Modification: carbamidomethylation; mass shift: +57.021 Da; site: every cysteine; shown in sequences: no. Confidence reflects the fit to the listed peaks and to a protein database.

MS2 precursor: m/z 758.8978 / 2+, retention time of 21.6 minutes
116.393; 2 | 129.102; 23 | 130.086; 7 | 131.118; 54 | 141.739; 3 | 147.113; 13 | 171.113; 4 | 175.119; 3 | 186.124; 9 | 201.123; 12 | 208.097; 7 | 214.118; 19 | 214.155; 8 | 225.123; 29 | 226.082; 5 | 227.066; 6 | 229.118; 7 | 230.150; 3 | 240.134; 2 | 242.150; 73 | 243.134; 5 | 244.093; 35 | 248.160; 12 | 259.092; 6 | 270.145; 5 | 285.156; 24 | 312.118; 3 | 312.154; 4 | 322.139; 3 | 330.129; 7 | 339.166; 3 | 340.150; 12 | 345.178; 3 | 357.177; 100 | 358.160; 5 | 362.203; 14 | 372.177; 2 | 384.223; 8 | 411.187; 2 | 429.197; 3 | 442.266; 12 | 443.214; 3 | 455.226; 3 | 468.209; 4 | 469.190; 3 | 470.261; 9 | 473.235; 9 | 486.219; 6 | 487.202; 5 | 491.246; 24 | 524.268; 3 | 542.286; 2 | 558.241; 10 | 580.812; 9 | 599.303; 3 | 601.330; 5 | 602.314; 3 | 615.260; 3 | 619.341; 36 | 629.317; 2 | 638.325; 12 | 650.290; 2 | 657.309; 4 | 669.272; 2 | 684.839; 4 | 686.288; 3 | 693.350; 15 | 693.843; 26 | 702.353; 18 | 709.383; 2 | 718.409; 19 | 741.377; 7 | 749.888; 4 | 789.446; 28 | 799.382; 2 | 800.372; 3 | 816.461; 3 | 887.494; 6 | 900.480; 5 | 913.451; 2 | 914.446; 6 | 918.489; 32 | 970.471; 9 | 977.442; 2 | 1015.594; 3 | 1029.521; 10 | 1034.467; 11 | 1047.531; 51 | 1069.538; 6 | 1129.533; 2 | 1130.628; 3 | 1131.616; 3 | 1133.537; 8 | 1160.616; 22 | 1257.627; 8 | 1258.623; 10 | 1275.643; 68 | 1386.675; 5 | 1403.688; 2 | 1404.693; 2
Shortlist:
* IQDIEEAVKENTK - confident
PTMs: none
Elemental formula: C64H109N17O25
Share of listed intensity explained: 76%
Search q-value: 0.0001
From protein: Cys/Met metabolism pyridoxal-phosphate-dependent protein (Cthe_2799, A3DJ69)
Location: 133-145
Organism: Acetivibrio thermocellus
Precursor neutral mass: 1515.781 Da
Identified fragments:
129.102  y1-H2O
130.086  y1-NH3
147.113  y1
171.113  int. AV
201.123  int. DI-CO
214.155  a2
225.123  b2-NH3
229.118  int. DI
230.150  y2-H2O
242.150  b2
243.134  int. IE
244.093  int. QD
248.160  y2
259.092  int. EE
312.118  int. EEA-H2O
330.129  int. EEA
339.166  b3-H2O
340.150  b3-NH3
345.178  y3-NH3
357.177  b3
358.160  int. DIE
362.203  y3
372.177  int. IEE
429.197  int. EEAV
442.266  a4
443.214  int. IEEA
470.261  b4
473.235  y4-H2O
486.219  int. QDIE
487.202  int. DIEE
491.246  y4
524.268  y9^2
580.812  y10^2
599.303  b5
601.330  y5-H2O
602.314  y5-NH3
619.341  y5
629.317  y11-H2O^2
638.325  y11^2
693.350  y12-H2O^2
693.843  y12-NH3^2
702.353  y12^2
718.409  y6
749.888  parent-H2O^2
789.446  y7
799.382  b7
900.480  y8-H2O
918.489  y8
1029.521  y9-H2O
1047.531  y9
1160.616  y10
1257.627  y11-H2O
1258.623  y11-NH3
1275.643  y11
1386.675  y12-NH3
1403.688  y12
1404.693  y12 iso1
Probably co-isolated: NVAVVGGGNVAM(ox)DAAR, charge 2, m/z 758.88; its peaks: y1 175.119, b2 214.118, b3 285.156, b4 384.223, y6 650.290, y10 977.442, y11 1034.467, y12 1133.537

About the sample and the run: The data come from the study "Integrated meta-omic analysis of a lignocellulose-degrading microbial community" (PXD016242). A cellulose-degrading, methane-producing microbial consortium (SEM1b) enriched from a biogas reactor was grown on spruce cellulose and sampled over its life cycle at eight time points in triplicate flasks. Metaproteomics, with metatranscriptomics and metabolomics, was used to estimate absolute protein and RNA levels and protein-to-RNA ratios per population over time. Sample details: organism: SEM1b microbial consortium (Ruminiclostridium thermocellum, Coprothermobacter proteolyticus, Methanothermobacter thermautotrophicus and others); material: cells from culture; medium: spruce cellulose medium; time: 23 h. Enzyme: trypsin. Instrument: Q Exactive (fragmentation by HCD).